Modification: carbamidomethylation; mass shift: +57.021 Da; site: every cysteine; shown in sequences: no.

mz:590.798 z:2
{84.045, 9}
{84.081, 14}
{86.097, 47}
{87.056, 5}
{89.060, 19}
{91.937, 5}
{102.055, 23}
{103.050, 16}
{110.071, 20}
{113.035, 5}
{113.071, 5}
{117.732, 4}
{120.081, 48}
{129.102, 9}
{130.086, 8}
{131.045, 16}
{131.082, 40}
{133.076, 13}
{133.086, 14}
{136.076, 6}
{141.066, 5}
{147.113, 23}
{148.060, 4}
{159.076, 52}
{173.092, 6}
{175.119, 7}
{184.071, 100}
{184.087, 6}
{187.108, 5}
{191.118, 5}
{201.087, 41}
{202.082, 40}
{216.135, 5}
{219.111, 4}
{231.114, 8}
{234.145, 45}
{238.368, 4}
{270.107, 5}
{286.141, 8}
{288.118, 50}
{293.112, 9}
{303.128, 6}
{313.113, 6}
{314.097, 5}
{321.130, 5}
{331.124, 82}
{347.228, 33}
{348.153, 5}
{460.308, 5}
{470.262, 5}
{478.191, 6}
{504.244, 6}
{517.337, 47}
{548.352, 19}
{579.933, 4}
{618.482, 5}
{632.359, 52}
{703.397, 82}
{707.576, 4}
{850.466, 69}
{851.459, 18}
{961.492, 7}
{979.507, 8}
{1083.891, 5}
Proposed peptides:
1. (carb)-SAEFADGLLSK - 99%
Chemical formula: C51H81N13O19 | Calculated mass: 1179.5772 Da | Intensity explained: 70% | Cleavages seen: 10 of 10 | From protein: Ligand-dependent nuclear receptor corepressor-like protein (LCORL, Q8N3X6) | Position in protein: 272-282 | Residues whose order the peaks leave open: none
Peak labels:
184.071  b2-H2O
331.124  b3
703.397  y7
850.466  y8
632.359  y6
120.081  imm. F
86.097  imm. L/I
517.337  y5
234.145  y2
201.087  internal-AE
202.082  b2
347.228  y3
147.113  y1
102.055  imm. E
131.045  b1
103.050  a1
84.081  imm. K-NH3
84.045  imm. E-H2O
129.102  y1-H2O
979.507  y9
130.086  y1-NH3
286.141  internal-DGL
961.492  y9-H2O
173.092  internal-AE-CO
313.113  b3-H2O
478.191  b4
303.128  a3
191.118  internal-FA-CO
460.308  y4
216.135  y2-H2O
348.153  internal-AEF
219.111  internal-FA

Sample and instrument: The sample was prepared from Homo sapiens. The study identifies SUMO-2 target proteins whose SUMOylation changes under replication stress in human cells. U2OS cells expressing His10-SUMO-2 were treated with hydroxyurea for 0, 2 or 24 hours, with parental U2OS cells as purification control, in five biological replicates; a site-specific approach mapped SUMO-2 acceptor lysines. The digestion used trypsin. The method of fragmentation was HCD.